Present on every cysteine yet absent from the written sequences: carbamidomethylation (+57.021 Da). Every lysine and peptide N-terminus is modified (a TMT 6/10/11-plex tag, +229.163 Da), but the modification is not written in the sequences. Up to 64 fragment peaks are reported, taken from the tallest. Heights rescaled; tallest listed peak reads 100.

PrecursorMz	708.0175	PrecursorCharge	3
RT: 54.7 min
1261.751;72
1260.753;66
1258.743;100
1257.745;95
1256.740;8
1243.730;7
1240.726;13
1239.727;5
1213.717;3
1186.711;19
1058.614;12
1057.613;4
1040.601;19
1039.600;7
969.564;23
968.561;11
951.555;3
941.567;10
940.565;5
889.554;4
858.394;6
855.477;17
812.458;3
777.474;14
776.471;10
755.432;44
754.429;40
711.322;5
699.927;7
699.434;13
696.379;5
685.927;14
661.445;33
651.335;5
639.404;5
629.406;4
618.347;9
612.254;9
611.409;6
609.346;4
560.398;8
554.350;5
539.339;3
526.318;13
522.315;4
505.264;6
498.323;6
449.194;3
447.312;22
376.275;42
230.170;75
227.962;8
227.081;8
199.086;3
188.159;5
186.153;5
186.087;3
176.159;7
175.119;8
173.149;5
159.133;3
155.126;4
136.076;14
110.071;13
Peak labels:
m/z 175.119: y1
m/z 522.315: y4
m/z 609.346: y5
m/z 696.379: y6
m/z 505.264: b3
m/z 618.347: b4
m/z 554.350: b4-CH4SO
m/z 110.071: imm(H)
m/z 136.076: imm(Y)
m/z 230.170: whole tag
Shortlist:
* M[Oxidation]GALYSNTDDLSSPIHR [0.90]
Formula: C87[13C]4H145N24[15N]O31S | Calculated mass: 2121.0364 Da | Mass error: -2.7 ppm | Intensity explained: 14% | Cleavages seen: 6 of 16 | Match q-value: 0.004 | Residues the ladder does not order: M1-A3, Y5-L11, P14-H16

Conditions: Sample organism: Drosophila melanogaster. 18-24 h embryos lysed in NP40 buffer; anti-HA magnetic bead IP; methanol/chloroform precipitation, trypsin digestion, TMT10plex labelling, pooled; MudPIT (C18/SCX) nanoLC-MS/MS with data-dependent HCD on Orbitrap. The sample: material: embryos; time: 18-24 h after egg laying; extract: anti-HA immunoprecipitation; mixed conditions: BRWD3-HA IP and Oregon-R control IP, 3 replicates each. The proteins underwent trypsin digestion. Fragmentation by HCD; spectra measured on Orbitrap Fusion.